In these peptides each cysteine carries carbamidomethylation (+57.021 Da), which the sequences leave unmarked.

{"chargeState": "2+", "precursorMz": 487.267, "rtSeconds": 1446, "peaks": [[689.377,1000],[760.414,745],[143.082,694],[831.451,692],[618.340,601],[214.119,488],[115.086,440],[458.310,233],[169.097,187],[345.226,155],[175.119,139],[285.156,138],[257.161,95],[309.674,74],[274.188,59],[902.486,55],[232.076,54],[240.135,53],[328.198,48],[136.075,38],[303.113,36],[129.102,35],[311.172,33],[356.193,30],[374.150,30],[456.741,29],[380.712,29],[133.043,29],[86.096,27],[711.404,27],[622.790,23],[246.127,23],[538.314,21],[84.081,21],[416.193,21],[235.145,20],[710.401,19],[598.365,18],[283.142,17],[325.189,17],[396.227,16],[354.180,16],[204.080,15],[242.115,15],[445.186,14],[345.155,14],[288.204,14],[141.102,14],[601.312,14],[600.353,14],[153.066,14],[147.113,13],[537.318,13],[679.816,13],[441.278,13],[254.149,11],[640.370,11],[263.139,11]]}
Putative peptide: AAAAALVCAR
Match probability: 0.70
Close rivals: nothing close
Measured neutral mass: 972.519 Da
Assigned peaks: y1 at 175.119, y5 at 618.340, y5^2 at 309.674, y6 at 689.377, y7 at 760.414, y7^2 at 380.712, y8 at 831.451, y9 at 902.486, b2 at 143.082, b3 at 214.119, b4 at 285.156, b5 at 356.193, y5-NH3 at 601.312, a2 at 115.086, a4 at 257.161, a5 at 328.198, int CA-CO at 204.080, int CA at 232.076, L/I immonium at 86.096, C(cam) immonium at 133.043

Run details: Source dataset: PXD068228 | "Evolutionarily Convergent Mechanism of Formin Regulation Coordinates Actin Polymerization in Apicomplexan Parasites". Sample species: Toxoplasma gondii ME49. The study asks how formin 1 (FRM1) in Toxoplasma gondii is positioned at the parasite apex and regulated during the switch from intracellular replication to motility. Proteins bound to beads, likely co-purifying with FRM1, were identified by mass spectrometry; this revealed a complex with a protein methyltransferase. Sample conditions: strain: ME49; extract: in-gel tryptic digest. Cleavage enzyme: trypsin. Note that the instrument was Orbitrap Eclipse.